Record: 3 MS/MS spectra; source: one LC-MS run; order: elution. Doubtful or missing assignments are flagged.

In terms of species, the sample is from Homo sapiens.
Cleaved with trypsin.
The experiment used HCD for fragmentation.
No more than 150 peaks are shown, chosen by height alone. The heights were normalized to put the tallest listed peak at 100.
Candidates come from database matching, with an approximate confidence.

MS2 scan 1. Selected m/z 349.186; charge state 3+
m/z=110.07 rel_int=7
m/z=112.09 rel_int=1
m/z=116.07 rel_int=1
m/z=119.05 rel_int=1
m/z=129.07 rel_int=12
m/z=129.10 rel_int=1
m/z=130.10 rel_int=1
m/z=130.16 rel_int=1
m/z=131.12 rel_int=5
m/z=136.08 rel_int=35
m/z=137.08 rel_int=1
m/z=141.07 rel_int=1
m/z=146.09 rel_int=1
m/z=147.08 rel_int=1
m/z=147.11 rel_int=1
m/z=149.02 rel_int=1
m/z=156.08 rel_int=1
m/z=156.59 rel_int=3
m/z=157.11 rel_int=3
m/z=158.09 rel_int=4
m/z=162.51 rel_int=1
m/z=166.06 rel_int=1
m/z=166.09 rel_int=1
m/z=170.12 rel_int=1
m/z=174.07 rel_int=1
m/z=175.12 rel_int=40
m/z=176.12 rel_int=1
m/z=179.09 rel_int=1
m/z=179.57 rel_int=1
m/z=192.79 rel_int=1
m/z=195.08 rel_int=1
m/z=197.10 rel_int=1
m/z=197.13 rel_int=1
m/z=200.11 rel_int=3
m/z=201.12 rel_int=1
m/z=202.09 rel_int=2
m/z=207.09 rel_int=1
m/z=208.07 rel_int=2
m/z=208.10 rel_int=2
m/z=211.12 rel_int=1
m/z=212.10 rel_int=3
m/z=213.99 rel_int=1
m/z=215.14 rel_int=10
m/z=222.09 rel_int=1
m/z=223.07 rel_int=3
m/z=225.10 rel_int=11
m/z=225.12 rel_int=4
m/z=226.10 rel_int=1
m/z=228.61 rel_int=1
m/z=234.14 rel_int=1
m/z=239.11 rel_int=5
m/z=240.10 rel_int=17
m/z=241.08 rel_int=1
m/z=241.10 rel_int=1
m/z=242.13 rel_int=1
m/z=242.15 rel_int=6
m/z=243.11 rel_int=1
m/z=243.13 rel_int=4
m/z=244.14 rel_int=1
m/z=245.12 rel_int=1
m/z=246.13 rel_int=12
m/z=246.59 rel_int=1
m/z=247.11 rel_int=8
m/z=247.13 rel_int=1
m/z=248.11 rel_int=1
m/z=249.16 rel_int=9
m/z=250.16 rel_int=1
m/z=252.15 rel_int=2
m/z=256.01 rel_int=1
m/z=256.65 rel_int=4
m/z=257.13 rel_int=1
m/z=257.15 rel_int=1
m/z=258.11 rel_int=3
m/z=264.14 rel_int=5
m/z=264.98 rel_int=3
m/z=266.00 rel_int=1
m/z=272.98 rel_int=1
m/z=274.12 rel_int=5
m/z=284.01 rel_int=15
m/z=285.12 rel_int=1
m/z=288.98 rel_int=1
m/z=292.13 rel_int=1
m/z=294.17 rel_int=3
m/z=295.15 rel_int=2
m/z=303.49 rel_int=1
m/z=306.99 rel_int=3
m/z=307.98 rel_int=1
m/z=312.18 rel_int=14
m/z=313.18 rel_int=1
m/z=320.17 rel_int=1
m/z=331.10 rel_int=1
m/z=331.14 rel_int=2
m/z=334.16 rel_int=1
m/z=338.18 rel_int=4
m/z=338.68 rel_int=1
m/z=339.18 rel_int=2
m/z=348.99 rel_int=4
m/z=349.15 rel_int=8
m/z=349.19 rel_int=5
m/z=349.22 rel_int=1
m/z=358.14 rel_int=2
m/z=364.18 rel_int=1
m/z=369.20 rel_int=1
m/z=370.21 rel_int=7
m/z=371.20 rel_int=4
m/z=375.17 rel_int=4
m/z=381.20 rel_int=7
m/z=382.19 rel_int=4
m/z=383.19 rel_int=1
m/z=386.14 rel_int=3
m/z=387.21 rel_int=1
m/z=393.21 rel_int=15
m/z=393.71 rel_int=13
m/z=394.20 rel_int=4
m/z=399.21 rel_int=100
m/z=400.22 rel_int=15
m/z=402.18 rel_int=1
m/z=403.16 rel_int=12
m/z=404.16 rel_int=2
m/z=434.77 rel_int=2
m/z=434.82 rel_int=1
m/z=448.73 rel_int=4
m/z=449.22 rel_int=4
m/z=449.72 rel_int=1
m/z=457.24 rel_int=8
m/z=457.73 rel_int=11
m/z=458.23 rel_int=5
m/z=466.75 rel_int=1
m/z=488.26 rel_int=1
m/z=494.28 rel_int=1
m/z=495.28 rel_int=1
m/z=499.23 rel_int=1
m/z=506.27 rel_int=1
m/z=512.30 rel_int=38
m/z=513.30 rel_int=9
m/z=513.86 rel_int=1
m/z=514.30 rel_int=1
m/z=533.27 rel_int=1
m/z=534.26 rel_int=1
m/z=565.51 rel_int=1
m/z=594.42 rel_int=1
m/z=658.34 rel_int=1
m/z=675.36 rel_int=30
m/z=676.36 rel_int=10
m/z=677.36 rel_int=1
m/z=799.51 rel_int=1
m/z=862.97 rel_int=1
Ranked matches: {"IQQ[Deamidated]YISHR": "likely, 65%", "IQ[Deamidated]QYISHR": "long shot, 30%"}
Observed mass: 1044.536 Da
Peaks accounted for (first sequence):
| m/z | ion |
|---|---|
| 110.07 | immonium H |
| 112.09 | immonium R-NH3 |
| 136.08 | immonium Y |
| 137.08 | immonium Y iso1 |
| 156.59 | y2++ |
| 157.11 | y1-H2O |
| 158.09 | y1-NH3 |
| 175.12 | y1 |
| 176.12 | y1 iso1 |
| 197.10 | SH-CO internal |
| 200.11 | y3++ |
| 201.12 | IS internal |
| 207.09 | SH-H2O internal |
| 225.10 | SH internal |
| 225.12 | b2-NH3 |
| 226.10 | SH internal iso1 |
| 242.15 | b2 |
| 256.65 | y4++ |
| 257.15 | y4++ iso1 |
| 258.11 | QQ[Deamidated] internal |
| 294.17 | y2-H2O |
| 295.15 | y2-NH3 |
| 312.18 | y2 |
| 338.18 | y5++ |
| 338.68 | y5++ iso1 |
| 349.19 | parent+++ |
| 371.20 | b3 |
| 381.20 | y3-H2O |
| 382.19 | y3-NH3 |
| 383.19 | y3-NH3 iso1 |
| 393.71 | y6-H2O++ |
| 394.20 | y6-H2O++ iso1 |
| 399.21 | y3 |
| 400.22 | y3 iso1 |
| 457.73 | y7-H2O++ |
| 458.23 | y7-H2O++ iso1 |
| 494.28 | y4-H2O |
| 495.28 | y4-NH3 |
| 506.27 | a4 |
| 512.30 | y4 |
| 513.30 | y4 iso1 |
| 514.30 | y4 iso2 |
| 534.26 | b4 |
| 658.34 | y5-NH3 |
| 675.36 | y5 |
| 676.36 | y5 iso1 |
| 677.36 | y5 iso2 |

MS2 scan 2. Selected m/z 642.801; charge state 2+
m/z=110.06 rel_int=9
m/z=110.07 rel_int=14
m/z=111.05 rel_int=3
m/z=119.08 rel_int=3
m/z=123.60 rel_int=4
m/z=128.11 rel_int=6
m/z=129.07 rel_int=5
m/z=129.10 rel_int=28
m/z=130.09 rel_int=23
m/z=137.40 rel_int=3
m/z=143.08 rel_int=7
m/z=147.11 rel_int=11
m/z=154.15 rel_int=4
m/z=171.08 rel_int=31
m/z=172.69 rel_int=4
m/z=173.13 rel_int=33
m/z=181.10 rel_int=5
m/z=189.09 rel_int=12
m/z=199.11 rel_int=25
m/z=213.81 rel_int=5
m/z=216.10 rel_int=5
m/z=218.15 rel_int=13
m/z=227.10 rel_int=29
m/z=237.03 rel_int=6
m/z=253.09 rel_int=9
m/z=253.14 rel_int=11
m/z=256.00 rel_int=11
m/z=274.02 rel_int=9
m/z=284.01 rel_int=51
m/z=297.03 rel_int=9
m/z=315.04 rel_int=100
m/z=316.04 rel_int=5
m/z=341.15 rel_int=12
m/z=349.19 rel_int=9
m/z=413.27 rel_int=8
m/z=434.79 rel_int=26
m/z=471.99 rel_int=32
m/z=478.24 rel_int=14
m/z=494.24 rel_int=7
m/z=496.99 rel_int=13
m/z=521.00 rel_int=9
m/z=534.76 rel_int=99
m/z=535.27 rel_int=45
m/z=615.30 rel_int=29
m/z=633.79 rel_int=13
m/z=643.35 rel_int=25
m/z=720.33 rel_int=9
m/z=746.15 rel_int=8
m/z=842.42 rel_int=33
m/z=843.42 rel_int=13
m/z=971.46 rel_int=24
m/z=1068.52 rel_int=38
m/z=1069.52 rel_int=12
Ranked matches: {"N[Deamidated]TPENLHEMAK": "near certain, 98%"}
Monoisotopic mass: 1283.5816 Da
Observed mass: 1283.587 Da
Peaks accounted for:
| m/z | ion |
|---|---|
| 110.07 | immonium H |
| 129.10 | y1-H2O |
| 130.09 | y1-NH3 |
| 147.11 | y1 |
| 189.09 | a2 |
| 218.15 | y2 |
| 341.15 | PEN internal |
| 349.19 | y3 |
| 478.24 | y4 |
| 494.24 | ENLH internal |
| 534.76 | y9++ |
| 535.27 | y9++ iso1 |
| 615.30 | y5 |
| 842.42 | y7 |
| 843.42 | y7 iso1 |
| 971.46 | y8 |
| 1068.52 | y9 |
| 1069.52 | y9 iso1 |

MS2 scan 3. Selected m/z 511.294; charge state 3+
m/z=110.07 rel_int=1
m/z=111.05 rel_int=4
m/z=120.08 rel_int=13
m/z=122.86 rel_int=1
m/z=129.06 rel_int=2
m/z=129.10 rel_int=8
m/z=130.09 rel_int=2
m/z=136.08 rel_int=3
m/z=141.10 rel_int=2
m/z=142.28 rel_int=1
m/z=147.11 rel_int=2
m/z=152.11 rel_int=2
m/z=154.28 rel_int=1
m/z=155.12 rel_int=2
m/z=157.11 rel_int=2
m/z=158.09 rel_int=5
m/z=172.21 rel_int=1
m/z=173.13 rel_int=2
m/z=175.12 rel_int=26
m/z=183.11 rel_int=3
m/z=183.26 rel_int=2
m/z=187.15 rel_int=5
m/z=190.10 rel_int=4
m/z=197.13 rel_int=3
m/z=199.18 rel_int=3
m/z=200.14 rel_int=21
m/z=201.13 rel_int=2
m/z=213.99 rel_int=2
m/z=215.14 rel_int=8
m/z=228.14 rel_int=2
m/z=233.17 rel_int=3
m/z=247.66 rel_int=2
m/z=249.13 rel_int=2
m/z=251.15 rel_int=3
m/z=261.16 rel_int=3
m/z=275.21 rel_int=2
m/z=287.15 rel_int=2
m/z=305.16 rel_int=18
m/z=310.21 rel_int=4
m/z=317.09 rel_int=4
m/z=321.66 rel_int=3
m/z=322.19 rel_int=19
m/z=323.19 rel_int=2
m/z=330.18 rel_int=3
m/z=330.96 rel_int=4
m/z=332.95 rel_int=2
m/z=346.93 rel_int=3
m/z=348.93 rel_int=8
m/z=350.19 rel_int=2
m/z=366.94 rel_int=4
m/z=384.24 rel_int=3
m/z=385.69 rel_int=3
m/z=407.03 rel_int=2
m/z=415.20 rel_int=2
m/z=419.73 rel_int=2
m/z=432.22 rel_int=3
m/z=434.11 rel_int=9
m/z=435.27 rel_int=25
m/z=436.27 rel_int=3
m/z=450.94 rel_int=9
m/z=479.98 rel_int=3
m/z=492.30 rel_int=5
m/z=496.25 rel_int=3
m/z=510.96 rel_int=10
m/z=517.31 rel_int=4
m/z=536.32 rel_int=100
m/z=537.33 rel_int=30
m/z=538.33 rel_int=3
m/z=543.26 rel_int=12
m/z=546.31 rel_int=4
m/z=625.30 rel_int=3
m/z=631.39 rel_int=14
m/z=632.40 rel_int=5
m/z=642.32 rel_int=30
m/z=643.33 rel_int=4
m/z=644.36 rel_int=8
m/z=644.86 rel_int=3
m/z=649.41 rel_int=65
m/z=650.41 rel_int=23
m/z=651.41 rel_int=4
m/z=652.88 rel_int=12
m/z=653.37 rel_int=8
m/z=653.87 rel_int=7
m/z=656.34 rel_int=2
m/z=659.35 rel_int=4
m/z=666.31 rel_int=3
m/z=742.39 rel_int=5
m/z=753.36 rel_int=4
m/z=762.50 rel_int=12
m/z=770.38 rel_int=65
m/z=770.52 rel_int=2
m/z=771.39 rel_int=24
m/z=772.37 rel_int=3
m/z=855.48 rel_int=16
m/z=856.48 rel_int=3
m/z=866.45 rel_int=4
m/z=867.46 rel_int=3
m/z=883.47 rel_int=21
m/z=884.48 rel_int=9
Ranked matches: {"NIREQ[Deamidated]QILTLFR": "near certain, 99%"}
Monoisotopic mass: 1530.8518 Da
Observed mass: 1530.860 Da
Peaks accounted for:
| m/z | ion |
|---|---|
| 120.08 | immonium F |
| 157.11 | y1-H2O |
| 158.09 | y1-NH3 |
| 175.12 | y1 |
| 187.15 | LT-CO internal |
| 197.13 | LT-H2O internal |
| 200.14 | a2 |
| 215.14 | LT internal |
| 228.14 | b2 |
| 233.17 | LF-CO internal |
| 261.16 | LF internal |
| 305.16 | y2-NH3 |
| 321.66 | b5++ |
| 322.19 | y2 |
| 323.19 | y2 iso1 |
| 384.24 | b3 |
| 385.69 | b6++ |
| 415.20 | REQ[Deamidated] internal |
| 435.27 | y3 |
| 436.27 | y3 iso1 |
| 496.25 | b4-NH3 |
| 536.32 | y4 |
| 537.33 | y4 iso1 |
| 538.33 | y4 iso2 |
| 543.26 | REQ[Deamidated]Q internal |
| 625.30 | b5-NH3 |
| 631.39 | y5-H2O |
| 632.40 | y5-H2O iso1 |
| 642.32 | b5 |
| 643.33 | b5 iso1 |
| 644.36 | y10-NH3++ |
| 644.86 | y10-NH3++ iso1 |
| 649.41 | y5 |
| 650.41 | y5 iso1 |
| 651.41 | y5 iso2 |
| 652.88 | y10++ |
| 653.37 | y10++ iso1 |
| 653.87 | y10++ iso2 |
| 742.39 | a6 |
| 753.36 | b6-NH3 |
| 762.50 | y6 |
| 770.38 | b6 |
| 771.39 | b6 iso1 |
| 855.48 | a7 |
| 856.48 | a7 iso1 |
| 866.45 | b7-NH3 |
| 883.47 | b7 |
| 884.48 | b7 iso1 |